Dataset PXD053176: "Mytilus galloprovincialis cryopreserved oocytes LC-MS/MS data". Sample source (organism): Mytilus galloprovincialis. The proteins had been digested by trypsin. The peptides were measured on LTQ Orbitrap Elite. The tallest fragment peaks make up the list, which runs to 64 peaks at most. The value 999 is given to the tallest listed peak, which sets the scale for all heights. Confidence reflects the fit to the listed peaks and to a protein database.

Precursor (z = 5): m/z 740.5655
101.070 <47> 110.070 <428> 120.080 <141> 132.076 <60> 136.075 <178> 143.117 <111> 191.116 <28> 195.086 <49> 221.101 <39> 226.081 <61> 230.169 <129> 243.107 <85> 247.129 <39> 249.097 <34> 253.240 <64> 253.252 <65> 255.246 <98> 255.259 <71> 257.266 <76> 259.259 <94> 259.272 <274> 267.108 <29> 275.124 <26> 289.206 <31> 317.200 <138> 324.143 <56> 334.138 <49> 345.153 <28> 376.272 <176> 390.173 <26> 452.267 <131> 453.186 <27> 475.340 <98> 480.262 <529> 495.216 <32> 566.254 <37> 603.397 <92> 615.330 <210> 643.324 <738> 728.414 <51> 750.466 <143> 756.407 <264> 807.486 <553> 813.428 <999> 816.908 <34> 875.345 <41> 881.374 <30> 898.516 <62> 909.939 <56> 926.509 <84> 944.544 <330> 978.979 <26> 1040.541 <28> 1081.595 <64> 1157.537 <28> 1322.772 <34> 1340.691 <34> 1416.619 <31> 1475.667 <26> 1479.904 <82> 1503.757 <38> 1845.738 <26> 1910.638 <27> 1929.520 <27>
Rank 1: (+229.16)-SYYLGINQFADLEHWEYMQHHGFQVK(+229.16) (confidence 0.99)
PTMs: a TMT 6/10/11-plex tag on the N-terminus and a TMT 6/10/11-plex tag on K26
Elemental formula: C167[13C]8H246N40[15N]2O45S
Error: -7.3 ppm
Intensity explained: 80%
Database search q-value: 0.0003
Residues the ladder does not order: N7-H14, M18-Q19
Peak assignments: 376.27 (y1+), 475.34 (y2+), 603.40 (y3+), 750.47 (y4+), 807.49 (y5+), 944.54 (y6+), 1081.60 (y7+), 1340.69 (y9+), 1503.76 (y10+), 816.91 (y11++), 909.94 (y12++), 317.20 (b1+), 480.26 (b2+), 643.32 (b3+), 756.41 (b4+), 813.43 (b5+), 926.51 (b6+), 289.21 (a1+), 452.27 (a2+), 615.33 (a3+), 728.41 (a4+), 898.52 (a6+), 195.09 (int(HG)), 243.11 (int(NQ)), 247.13 (int(HH-CO)), 249.10 (int(EH-H2O)), 267.11 (int(EH)), 275.12 (int(HH)), 324.14 (int(HW)), 334.14 (int(FAD)), 390.17 (int(NQF)), 453.19 (int(EHW)), 495.22 (int(DLEH)), 101.07 (Q immonium), 110.07 (H immonium), 120.08 (F immonium), 136.08 (Y immonium), 230.17 (tag ion)